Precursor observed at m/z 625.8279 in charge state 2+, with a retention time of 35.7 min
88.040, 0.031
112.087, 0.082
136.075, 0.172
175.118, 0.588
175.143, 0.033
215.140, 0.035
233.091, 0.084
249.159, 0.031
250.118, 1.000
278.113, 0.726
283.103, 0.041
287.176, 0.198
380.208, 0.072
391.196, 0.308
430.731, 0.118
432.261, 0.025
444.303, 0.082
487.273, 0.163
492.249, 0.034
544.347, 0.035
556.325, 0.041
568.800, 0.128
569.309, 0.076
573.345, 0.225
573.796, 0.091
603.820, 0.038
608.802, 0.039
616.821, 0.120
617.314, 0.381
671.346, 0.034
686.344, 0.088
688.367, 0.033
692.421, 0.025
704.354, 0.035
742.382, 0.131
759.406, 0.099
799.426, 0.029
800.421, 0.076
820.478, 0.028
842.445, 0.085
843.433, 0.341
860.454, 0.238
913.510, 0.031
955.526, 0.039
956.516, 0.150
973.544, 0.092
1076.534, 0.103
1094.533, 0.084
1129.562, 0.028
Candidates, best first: {"NYITADELRR": "firm, 99%"}
Molecular formula: C53H87N17O18; Precursor mass error: -0.2 ppm; Intensity explained: 83%; Cleavages seen: 8 of 9; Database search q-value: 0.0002; Order not fixed by the main ion series: L8-R9
Fragment assignments:
- 88.040: immonium D
- 112.087: immonium R-NH3
- 136.075: immonium Y
- 175.118: y1
- 215.140: int IT
- 250.118: a2
- 278.113: b2
- 380.208: y6 2+
- 391.196: b3
- 430.731: y7 2+
- 444.303: y3
- 487.273: y8 2+
- 492.249: b4
- 568.800: y9 2+
- 573.345: y4
- 616.821: precursor-H2O 2+
- 617.314: precursor-NH3 2+
- 671.346: y5-NH3
- 688.367: y5
- 742.382: y6-NH3
- 759.406: y6
- 842.445: y7-H2O
- 843.433: y7-NH3
- 860.454: y7
- 955.526: y8-H2O
- 956.516: y8-NH3
- 973.544: y8
- 1076.534: b9

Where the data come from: Material from Xenopus laevis was analysed. The study asks which phosphatase dephosphorylates Arpp19 at serine 109 to release Xenopus oocytes from prophase arrest in response to progesterone, and identifies PP2A-B55δ. Proteomic analysis by LC-MS/MS was used in support of this work. Digest: trypsin. Tandem mass spectra were obtained on Q Exactive Plus.